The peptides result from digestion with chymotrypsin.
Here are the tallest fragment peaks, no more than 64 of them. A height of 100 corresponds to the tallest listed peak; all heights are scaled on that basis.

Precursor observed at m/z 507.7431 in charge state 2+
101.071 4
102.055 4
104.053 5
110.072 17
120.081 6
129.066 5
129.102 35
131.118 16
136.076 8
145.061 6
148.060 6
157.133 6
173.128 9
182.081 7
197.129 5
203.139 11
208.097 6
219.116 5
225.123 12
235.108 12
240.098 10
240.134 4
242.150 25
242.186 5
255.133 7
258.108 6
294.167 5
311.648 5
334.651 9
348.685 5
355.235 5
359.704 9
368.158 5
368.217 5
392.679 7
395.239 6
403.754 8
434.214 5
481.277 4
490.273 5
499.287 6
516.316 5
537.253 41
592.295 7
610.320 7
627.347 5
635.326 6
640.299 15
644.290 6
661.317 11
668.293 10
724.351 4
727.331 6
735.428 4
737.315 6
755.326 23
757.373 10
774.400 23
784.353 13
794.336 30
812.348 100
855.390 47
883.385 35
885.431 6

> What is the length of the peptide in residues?
9 residues long.

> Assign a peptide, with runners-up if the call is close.
HRNEMSGAL
Certainty: 0.99

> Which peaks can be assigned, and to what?
b7	812.348
a8	855.390
b4	537.253
b8	883.385
b7-H2O	794.336
y3-H2O	242.150
b6	755.326
H immonium	110.072
a5	640.299
a7	784.353
y2	203.139
b5	668.293
b5^2	334.651
a6	727.331
b6-H2O	737.315
b2	294.167
M immonium	104.053
E immonium	102.055

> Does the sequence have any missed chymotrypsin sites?
Missed cleavages: none.

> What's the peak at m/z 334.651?
m/z 334.651 corresponds to b5^2, i.e. the first 5 residues (HRNEM), charge 2+.

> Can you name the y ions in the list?
y2.